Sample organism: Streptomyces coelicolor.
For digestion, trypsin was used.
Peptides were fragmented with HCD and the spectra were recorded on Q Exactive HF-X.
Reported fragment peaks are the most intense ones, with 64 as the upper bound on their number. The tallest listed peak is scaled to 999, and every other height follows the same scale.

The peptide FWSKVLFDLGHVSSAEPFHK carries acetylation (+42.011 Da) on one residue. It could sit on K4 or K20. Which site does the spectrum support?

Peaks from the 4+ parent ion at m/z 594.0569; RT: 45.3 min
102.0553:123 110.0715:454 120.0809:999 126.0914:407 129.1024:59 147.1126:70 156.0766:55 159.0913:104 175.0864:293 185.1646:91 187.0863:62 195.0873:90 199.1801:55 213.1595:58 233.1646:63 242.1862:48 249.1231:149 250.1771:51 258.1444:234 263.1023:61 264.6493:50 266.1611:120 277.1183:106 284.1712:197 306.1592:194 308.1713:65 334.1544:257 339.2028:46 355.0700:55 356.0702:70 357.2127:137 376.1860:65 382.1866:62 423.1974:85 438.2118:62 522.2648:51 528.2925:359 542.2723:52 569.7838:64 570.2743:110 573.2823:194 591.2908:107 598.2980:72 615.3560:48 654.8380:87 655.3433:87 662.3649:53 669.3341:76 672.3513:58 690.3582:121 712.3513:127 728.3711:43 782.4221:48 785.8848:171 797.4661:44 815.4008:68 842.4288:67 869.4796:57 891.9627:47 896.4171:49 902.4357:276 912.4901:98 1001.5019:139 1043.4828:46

K4 fits y2 at 284.1712, y4 at 528.2925 and y8 at 902.4357; the alternative, K20, fails to. The site turns out to be K4: FWSK[Acetyl]VLFDLGHVSSAEPFHK.

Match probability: 0.99
Matched peaks: 147.1126 (y1), 284.1712 (y2), 528.2925 (y4), 264.6493 (y4(2+)), 728.3711 (y6), 815.4008 (y7), 902.4357 (y8), 1001.5019 (y9), 569.7838 (y10(2+)), 598.2980 (y11(2+)), 654.8380 (y12(2+)), 712.3513 (y13(2+)), 785.8848 (y14(2+)), 842.4288 (y15(2+)), 891.9627 (y16(2+)), 334.1544 (b2), 591.2908 (b4), 690.3582 (b5), 129.1024 (y1-H2O), 266.1611 (y2-H2O), 573.2823 (b4-H2O), 672.3513 (b5-H2O), 306.1592 (a2), 662.3649 (a5), 185.1646 (int. VL-CO), 195.0873 (int. GH), 213.1595 (int. VL), 258.1444 (int. SK[Acetyl]), 263.1023 (int. FD), 308.1713 (int. LGH), 339.2028 (int. SK[Acetyl]V-H2O), 357.2127 (int. SK[Acetyl]V), 376.1860 (int. LFD), 382.1866 (int. PFH), 423.1974 (int. DLGH), 102.0553 (immonium E), 110.0715 (immonium H), 120.0809 (immonium F), 126.0914 (immonium K(ac)-NH3), 159.0913 (immonium W), 655.3433 (y12(2+) M+1)